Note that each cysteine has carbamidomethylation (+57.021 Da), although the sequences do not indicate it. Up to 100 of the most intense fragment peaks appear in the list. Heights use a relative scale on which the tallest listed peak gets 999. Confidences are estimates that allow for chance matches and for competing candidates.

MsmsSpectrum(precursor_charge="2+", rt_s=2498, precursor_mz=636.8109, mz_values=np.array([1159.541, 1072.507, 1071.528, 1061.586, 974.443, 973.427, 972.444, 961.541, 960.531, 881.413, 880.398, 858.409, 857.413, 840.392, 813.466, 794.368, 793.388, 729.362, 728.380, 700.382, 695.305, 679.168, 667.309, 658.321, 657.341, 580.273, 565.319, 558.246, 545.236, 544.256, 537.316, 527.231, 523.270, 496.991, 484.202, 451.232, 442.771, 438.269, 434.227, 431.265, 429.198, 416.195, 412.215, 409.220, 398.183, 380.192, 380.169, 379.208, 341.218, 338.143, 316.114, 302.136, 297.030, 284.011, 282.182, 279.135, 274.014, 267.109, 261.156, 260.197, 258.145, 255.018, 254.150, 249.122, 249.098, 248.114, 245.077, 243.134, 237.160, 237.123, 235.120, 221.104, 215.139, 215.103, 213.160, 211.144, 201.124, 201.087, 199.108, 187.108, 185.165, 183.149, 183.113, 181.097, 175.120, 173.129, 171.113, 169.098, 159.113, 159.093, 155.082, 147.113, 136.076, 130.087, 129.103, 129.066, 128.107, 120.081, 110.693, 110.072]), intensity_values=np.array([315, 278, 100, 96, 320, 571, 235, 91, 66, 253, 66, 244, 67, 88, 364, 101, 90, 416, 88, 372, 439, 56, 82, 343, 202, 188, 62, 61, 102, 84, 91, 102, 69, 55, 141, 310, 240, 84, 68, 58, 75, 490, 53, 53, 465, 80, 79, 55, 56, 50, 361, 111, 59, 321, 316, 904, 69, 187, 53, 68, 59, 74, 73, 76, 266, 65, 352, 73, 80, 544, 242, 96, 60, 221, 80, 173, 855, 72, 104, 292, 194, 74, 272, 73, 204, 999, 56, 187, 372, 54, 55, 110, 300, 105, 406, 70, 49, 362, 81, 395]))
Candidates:
1. ISVDEALQ(+0.98)HPY [0.99]
PTMs: deamidation on Q8 | Molecular formula: C57H85N13O20 | Mass error: +3.0 ppm | Bond coverage: 9 of 10 | Species: Homo sapiens | Order not shown by the fragments: P10-Y11
Interpreted peaks: 110.072 imm. H; 136.076 imm. Y; 173.129 a2; 183.113 b2-18; 201.124 b2; 279.135 y2; 282.182 b3-18; 302.136 int SVD; 316.114 int DEA; 380.192 int LQ(+0.98)H; 398.183 y3-18; 416.195 y3; 429.198 int DEAL; 451.232 int ALQ(+0.98)H; 544.256 b5; 545.236 y4; 580.273 y10^2; 658.321 y5; 728.380 b7; 729.362 y6; 840.392 b8-17; 857.413 b8; 858.409 y7; 973.427 y8; 1072.507 y9; 1159.541 y10

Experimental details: Source species: Homo sapiens. The fragments were produced by HCD.